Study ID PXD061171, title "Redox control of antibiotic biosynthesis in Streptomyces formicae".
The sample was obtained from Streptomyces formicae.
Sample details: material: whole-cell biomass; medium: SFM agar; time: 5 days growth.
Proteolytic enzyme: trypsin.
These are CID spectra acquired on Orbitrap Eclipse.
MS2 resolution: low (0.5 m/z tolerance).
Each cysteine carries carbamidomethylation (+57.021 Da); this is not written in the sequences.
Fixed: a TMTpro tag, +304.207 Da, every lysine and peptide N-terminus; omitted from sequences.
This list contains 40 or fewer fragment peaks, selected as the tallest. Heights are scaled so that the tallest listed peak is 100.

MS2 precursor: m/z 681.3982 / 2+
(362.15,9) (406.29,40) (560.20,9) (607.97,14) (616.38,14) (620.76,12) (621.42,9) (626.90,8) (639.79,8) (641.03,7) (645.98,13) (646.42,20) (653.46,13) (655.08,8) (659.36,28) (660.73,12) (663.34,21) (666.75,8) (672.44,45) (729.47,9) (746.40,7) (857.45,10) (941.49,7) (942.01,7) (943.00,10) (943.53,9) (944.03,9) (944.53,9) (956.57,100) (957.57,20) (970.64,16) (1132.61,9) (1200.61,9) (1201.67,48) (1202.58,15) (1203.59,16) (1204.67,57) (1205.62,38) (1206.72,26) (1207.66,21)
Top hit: TPLLGAIGCR (near certain)
Modifications: only the fixed ones | Molecular formula: C53[13C]7H105N15[15N]2O16S | Matched intensity: 35% | Bonds covered: 5 of 9 | From protein: ATP-binding protein (KY5_5832, A0A291QGC5) | Residues: 607-616 | Organism: Streptomyces formicae | Measured neutral mass: 1360.782 Da | Order taken from the database: P2-L3, G5-A6, G8-R10
Fragment annotation: [(746.40, "y7"), (956.57, "y9"), (406.29, "b1"), (616.38, "b3"), (729.47, "b4"), (857.45, "b6"), (970.64, "b7"), (672.44, "precursor-H2O++"), (957.57, "y9 iso1")]